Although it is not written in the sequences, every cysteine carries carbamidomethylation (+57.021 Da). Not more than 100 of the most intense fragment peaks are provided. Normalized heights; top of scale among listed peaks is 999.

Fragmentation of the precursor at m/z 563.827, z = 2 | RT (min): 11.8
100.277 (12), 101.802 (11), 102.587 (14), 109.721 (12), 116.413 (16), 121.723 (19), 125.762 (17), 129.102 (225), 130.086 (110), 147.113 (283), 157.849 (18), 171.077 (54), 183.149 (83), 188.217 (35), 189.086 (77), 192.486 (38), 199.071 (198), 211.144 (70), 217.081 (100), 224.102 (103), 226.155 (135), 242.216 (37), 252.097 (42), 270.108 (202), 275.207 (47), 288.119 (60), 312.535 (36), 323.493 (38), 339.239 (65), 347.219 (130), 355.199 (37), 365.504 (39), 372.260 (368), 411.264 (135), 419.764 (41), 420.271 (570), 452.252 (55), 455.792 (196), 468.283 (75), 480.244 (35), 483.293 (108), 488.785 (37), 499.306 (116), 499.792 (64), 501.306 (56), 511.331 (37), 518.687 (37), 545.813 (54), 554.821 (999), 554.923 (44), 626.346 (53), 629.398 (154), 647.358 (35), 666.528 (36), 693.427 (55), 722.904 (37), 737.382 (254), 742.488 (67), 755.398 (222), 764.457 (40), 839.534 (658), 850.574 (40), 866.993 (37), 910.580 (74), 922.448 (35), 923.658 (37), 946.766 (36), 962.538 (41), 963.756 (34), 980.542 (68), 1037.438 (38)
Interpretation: ESAPIKEPKK - 99%
Elemental formula: C50H87N13O16
Theoretical neutral mass: 1125.6394 Da
Bonds covered: 9 of 9
Stretches of unproven order: none
Fragment matches: 129.10 = y1-H2O, 130.09 = y1-NH3, 147.11 = y1, 183.15 = internal-PI-CO, 189.09 = a2, 199.07 = b2-H2O, 211.14 = internal-PI, 217.08 = b2, 226.16 = internal-PK, 270.11 = b3-H2O, 275.21 = y2, 288.12 = b3, 339.24 = internal-PIK, 355.20 = internal-KEP, 372.26 = y3, 411.26 = y7-H2O++, 420.27 = y7++, 455.79 = y8++, 468.28 = internal-PIKE, 480.24 = b5-H2O, 483.29 = y4-H2O, 499.31 = y9++, 501.31 = y4, 554.82 = precursor-H2O++, 626.35 = b6, 629.40 = y5, 693.43 = internal-PIKEPK, 737.38 = b7-H2O, 742.49 = y6, 755.40 = b7, 839.53 = y7, 910.58 = y8, 962.54 = b9-H2O, 980.54 = b9

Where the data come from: The sample: run type: standard. The spectra were recorded with HCD fragmentation. The sample consists of synthetic peptides.